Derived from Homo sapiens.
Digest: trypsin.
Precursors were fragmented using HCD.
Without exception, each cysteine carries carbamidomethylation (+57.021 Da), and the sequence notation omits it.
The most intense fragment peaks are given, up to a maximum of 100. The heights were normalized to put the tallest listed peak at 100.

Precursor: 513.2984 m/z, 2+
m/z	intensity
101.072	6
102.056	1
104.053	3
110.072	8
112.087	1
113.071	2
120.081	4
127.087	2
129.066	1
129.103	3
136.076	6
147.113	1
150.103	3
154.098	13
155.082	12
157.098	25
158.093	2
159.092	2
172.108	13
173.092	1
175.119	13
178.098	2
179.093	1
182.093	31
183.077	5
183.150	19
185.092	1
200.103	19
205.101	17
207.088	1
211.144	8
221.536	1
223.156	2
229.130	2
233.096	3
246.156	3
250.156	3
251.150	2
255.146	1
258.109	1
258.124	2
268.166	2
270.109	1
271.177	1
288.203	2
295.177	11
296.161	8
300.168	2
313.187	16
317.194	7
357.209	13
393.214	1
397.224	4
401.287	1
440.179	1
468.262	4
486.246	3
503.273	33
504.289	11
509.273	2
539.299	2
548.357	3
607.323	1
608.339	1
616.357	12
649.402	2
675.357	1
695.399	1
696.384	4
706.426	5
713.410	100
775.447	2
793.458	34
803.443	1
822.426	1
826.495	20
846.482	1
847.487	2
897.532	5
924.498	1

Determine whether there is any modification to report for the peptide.
No reportable modification.

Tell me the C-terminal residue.
Arginine, R.

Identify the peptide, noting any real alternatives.
QALPIWAAR
Conf.: 0.99
Competing matches: -

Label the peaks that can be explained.
y6	713.41
y4	503.27
b2-H2O	182.09
y7	826.50
internal LP-CO	183.15
b2	200.10
b3	313.19
a2	172.11
y1	175.12
y6^2	357.21
y5	616.36
b3-H2O	295.18
parent-H2O^2	504.29
b3-NH3	296.16
internal LP	211.14
y3	317.19
a1	101.07
b2-NH3	183.08
y8	897.53
y6-NH3	696.38
internal PIW	397.22
internal PIWA	468.26
y4-NH3	486.25
y2	246.16
immonium W	159.09
y2-NH3	229.13
y1-NH3	158.09
internal PIWAA	539.30
internal WA	258.12
y3-NH3	300.17
b4-NH3	393.21
immonium R-NH3	112.09